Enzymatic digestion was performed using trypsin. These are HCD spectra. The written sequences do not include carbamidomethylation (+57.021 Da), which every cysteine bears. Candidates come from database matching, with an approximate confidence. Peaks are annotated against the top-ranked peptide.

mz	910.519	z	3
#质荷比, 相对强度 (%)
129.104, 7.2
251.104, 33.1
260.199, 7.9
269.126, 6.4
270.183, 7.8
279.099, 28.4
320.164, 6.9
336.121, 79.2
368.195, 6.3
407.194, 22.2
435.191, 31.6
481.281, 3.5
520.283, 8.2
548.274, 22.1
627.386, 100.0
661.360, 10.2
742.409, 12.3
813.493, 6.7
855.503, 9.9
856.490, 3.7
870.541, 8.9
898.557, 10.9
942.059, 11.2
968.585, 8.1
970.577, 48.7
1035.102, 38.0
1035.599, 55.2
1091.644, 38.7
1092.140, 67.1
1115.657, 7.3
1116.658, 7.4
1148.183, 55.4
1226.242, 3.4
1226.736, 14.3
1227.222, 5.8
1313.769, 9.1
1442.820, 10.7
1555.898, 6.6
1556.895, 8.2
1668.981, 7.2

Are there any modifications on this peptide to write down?
Nope.

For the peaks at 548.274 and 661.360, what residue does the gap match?
With a residue mass of 113.084, leucine or isoleucine (L/I) matches the gap of 113.086.

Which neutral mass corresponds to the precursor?
Computed: 2728.535 Da. Method: (m/z − 1.00728) × 3.

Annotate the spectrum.
260.199 [y2] | 627.386 [y6] | 742.409 [y7] | 855.503 [y8] | 968.585 [y9] | 1115.657 [y10] | 813.493 [y15++] | 898.557 [y17++] | 942.059 [y18++] | 970.577 [y19++] | 1035.102 [y20++] | 1091.644 [y21++] | 1148.183 [y22++] | 1226.242 [y24++] | 279.099 [b2] | 336.121 [b3] | 435.191 [b4] | 548.274 [b5] | 661.360 [b6] | 129.104 [y1-H2O] | 251.104 [a2] | 407.194 [a4] | 520.283 [a5] | 269.126 [int. PNG] | 270.183 [int. GVL] | 320.164 [int. YGV] | 368.195 [int. PNGV] | 481.281 [int. PNGVI] | 1035.599 [y20++ iso1] | 1092.140 [y21++ iso1] | 1116.658 [y10 iso1]

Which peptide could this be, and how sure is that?
1. DYGVLLEGSGLALRGLFIIDPNGVIK, secure

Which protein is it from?
Thioredoxin-dependent peroxide reductase, mitochondrial (PRDX3, P30048), residues 171 to 196.

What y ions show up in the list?
y2, y6, y7, y8, y9, y10, y15, y17, y18, y19, y20, y21, y22 and y24.

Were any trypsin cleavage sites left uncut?
Number missed: 1, directly after R14.